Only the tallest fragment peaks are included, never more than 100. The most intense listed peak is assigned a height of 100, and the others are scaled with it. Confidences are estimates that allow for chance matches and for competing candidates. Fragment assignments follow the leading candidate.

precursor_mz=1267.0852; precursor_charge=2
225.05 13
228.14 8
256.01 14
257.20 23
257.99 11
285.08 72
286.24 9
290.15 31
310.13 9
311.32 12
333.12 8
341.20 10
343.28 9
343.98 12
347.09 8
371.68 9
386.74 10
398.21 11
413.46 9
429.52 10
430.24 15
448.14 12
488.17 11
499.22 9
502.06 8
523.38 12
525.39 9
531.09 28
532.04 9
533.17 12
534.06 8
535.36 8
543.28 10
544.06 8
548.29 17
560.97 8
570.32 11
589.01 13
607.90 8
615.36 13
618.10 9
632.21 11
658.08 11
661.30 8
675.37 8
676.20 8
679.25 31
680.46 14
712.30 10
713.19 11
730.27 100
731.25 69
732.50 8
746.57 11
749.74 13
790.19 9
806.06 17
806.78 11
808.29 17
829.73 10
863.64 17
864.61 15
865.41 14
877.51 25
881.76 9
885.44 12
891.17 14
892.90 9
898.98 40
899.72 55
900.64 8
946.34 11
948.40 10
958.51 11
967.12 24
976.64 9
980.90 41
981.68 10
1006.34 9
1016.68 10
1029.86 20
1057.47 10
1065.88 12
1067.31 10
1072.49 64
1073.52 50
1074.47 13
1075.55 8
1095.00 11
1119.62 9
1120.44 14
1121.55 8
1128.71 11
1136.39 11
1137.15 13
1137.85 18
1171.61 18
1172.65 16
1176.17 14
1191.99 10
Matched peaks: 548.29 (y(4)) | 679.25 (y(5)) | 808.29 (y(6)) | 1136.39 (y(9)) | 502.06 (b(4)) | 615.36 (b(5)) | 730.27 (b(6)) | 877.51 (b(7)) | 1119.62 (b(9)) | 661.30 (y(5)-H2O) | 712.30 (b(6)-H2O) | 713.19 (b(6)-NH3) | 343.28 (a(3))
Best match: RLTMLDFLEDYPAC(+57.02)EMPFER, 99%
Modified residues: carbamidomethylation on C14
Calculated mass: 2532.1487 Da
Error: +2.8 ppm
Matched intensity: 17%
Backbone bonds with an ion: 9 of 19
Source protein: Bifunctional cytochrome P450/NADPH--P450 reductase 2 (cypB, O08336)
Position in protein: 802-821
Protein's organism: Bacillus subtilis
Neutral mass: 2532.156 Da

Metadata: organism=Bacillus subtilis subsp. subtilis NCIB 3610 = ATCC 6051 = DSM 10. Protein digestion was performed with trypsin. Fragmentation by HCD. Fragments were measured at unit resolution, so match them within 0.5 m/z.